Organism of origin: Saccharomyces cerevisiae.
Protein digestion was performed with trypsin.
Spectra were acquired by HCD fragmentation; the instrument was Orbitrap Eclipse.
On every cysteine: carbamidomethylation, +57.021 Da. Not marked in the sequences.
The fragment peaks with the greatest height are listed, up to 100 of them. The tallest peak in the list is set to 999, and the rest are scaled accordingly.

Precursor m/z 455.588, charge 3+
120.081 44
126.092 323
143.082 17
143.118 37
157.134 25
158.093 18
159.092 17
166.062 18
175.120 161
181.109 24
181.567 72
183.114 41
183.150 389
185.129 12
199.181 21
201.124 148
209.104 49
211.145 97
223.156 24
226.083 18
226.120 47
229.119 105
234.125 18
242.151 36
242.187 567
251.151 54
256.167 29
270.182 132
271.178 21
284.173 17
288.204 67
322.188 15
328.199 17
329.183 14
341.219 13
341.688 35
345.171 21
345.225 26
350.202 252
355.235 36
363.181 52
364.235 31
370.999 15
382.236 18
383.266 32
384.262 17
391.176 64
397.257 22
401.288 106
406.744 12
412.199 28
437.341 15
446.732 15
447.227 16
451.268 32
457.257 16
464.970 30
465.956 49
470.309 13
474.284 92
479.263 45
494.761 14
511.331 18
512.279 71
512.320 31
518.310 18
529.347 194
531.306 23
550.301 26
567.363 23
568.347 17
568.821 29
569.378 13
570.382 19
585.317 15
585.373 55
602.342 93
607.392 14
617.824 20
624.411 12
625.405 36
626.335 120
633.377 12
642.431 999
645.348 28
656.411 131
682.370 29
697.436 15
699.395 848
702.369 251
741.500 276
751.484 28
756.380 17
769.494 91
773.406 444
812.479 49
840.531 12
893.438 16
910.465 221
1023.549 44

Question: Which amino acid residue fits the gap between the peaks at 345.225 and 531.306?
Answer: Between the peaks lies a gap of 186.081, matching tryptophan (W), for which the residue mass is 186.079.

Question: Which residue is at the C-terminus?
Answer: Arginine, i.e. R.

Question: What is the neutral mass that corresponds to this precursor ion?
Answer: (m/z − 1.00728) × 3 = 1363.742 Da.

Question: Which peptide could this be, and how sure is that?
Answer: {"IDILHAGNWK[+42.0106]R": "firm"}

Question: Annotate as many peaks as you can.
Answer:
- immonium K(ac)-NH3, 126.09
- immonium K(ac), 143.12
- y1-NH3, 158.09
- immonium W, 159.09
- y1, 175.12
- a2, 201.12
- b2, 229.12
- LHA internal, 322.19
- y2-NH3, 328.20
- y2, 345.23
- ILH internal, 364.24
- y7-NH3(2+), 447.23
- DILH internal, 479.26
- y8(2+), 512.28
- y3, 531.31
- y9(2+), 568.82
- y10-NH3(2+), 617.82
- y10(2+), 626.34
- y4, 645.35
- y5, 702.37
- y6-NH3, 756.38
- y6, 773.41
- y7-NH3, 893.44
- y7, 910.47
- y8, 1023.55

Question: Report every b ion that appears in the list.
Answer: b2.

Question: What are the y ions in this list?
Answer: y1, y2, y3, y4, y5, y6, y7, y8, y9 and y10.

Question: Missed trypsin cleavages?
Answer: None.

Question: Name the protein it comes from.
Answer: Histone-lysine N-methyltransferase SET5 (SET5, P38890), residues 218 to 228.